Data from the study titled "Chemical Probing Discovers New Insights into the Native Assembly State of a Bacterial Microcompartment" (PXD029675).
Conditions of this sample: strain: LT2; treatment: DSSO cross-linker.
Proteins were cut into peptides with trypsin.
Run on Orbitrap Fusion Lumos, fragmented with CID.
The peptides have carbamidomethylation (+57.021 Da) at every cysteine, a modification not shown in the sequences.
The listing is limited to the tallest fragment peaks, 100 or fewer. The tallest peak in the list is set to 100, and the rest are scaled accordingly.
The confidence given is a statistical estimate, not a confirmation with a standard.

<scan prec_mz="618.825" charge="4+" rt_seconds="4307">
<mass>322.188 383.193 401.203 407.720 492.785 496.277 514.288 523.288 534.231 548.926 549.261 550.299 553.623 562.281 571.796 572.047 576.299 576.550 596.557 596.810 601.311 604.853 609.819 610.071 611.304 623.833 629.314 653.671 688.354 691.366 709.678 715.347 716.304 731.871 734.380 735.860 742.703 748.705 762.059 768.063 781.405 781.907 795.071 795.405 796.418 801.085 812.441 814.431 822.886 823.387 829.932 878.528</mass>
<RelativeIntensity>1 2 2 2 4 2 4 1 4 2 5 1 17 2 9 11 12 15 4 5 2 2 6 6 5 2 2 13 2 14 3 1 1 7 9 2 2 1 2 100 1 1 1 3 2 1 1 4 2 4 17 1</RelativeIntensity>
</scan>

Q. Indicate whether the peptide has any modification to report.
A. No.

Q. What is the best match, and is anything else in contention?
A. {"AVTELDGKPVSEFDLIDHFIAR": "99%"}

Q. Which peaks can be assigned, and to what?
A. y5++ 322.188, y8++ 492.785, y9++ 550.299, y10++ 623.833, y11++ 688.354, y12++ 731.871, y13++ 781.405, y14++ 829.932, y14+++ 553.623, y17+++ 653.671, y18+++ 691.366, y19+++ 734.380, y20+++ 768.063, y20++++ 576.299, y21+++ 801.085, b4 401.203, b5 514.288, b6 629.314, b8 814.431, b8++ 407.720, b4-H2O 383.193, b5-H2O 496.277, b6-H2O 611.304, b8-H2O 796.418, b14-H2O++ 735.860, y20++++ M+1 576.550, y13++ M+1 781.907